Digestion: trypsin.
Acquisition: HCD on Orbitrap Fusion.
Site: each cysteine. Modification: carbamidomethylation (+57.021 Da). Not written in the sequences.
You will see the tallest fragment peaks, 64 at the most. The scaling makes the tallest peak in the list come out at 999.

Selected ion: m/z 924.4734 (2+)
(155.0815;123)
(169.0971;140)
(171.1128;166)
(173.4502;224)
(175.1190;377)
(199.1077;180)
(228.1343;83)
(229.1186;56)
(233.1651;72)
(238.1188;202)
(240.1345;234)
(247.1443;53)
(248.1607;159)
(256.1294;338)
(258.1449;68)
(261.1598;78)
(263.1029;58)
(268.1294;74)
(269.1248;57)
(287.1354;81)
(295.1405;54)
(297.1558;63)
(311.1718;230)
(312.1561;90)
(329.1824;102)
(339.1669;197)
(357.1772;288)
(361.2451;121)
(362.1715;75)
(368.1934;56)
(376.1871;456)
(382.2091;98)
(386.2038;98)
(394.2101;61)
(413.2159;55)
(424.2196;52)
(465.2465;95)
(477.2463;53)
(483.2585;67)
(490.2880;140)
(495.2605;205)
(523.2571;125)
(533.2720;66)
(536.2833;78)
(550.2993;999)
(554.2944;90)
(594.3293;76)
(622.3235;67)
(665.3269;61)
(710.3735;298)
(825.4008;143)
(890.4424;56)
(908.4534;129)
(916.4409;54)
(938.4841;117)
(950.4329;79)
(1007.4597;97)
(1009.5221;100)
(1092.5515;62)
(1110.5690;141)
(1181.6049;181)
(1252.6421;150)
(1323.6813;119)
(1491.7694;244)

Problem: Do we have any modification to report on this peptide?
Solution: No reportable modification.

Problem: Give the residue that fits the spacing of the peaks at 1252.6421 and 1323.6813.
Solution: It works out to 71.0392, which fits alanine (A) (residue mass 71.0371).

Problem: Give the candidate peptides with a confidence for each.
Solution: TPGTPAAAATAIDGYELTK (99%)

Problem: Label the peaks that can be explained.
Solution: 171.1128 a2, 199.1077 b2, 228.1343 a3, 238.1188 b3-H2O, 240.1345 int(PAA), 248.1607 y2, 256.1294 b3, 311.1718 int(PAAA), 329.1824 a4, 339.1669 b4-H2O, 357.1772 b4, 361.2451 y3, 382.2091 int(PAAAA), 424.2196 int(PGTPA), 483.2585 int(PAAAAT), 490.2880 y4, 495.2605 int(PGTPAA), 710.3735 y6, 825.4008 y7, 938.4841 y8, 1009.5221 y9, 1092.5515 y10-H2O, 1110.5690 y10, 1181.6049 y11, 1252.6421 y12, 1323.6813 y13, 1491.7694 y15

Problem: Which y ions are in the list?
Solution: y2, y3, y4, y6, y7, y8, y9, y10, y11, y12, y13 and y15.

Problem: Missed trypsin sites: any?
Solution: It has none.

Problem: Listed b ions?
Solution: b2, b3 and b4.

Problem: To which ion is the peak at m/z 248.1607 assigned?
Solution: m/z 248.1607 is identified as y2, representing the last 2 residues (TK), charge 1+.